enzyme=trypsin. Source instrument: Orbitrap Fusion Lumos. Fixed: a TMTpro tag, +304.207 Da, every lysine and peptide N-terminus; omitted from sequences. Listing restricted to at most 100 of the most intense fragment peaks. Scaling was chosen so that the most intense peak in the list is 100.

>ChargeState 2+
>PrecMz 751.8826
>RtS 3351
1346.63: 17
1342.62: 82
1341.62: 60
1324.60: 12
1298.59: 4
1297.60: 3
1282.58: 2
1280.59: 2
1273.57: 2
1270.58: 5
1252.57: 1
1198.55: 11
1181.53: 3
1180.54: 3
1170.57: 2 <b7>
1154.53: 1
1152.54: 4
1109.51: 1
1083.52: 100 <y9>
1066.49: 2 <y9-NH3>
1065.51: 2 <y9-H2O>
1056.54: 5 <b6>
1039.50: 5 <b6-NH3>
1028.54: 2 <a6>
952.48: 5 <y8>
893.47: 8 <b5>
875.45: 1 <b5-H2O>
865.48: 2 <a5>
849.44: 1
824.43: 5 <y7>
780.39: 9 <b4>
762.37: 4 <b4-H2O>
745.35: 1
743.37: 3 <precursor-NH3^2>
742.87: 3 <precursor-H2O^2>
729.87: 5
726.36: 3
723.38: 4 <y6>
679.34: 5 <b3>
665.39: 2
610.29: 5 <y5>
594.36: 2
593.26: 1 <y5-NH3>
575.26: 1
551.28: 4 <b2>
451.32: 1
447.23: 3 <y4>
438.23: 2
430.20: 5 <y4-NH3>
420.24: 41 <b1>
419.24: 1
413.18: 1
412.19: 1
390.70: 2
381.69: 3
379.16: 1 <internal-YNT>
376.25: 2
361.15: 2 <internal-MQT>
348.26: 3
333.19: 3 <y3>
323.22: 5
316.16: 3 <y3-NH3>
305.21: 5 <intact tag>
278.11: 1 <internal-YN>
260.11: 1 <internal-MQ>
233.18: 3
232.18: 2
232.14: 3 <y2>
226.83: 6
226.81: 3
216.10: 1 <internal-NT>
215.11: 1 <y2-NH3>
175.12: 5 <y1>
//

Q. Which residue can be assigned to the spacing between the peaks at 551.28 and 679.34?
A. The difference is 128.06, which corresponds to glutamine (Q), residue mass 128.06.

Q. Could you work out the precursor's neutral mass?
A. The expression (m/z − 1.00728) × 2 evaluates to 1501.751 Da.

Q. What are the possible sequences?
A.
1. N[+0.9840]MQTLYNTGR 99%

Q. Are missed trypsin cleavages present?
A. Zero missed sites.

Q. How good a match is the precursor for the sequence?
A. Referenced to the computed m/z of 751.8833, the error is -0.9 ppm.

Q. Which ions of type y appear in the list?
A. y1, y2, y3, y4, y5, y6, y7, y8 and y9.

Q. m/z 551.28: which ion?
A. Ion: b2. m/z: 551.28. Corresponds to the first 2 residues (NM), charge 1+.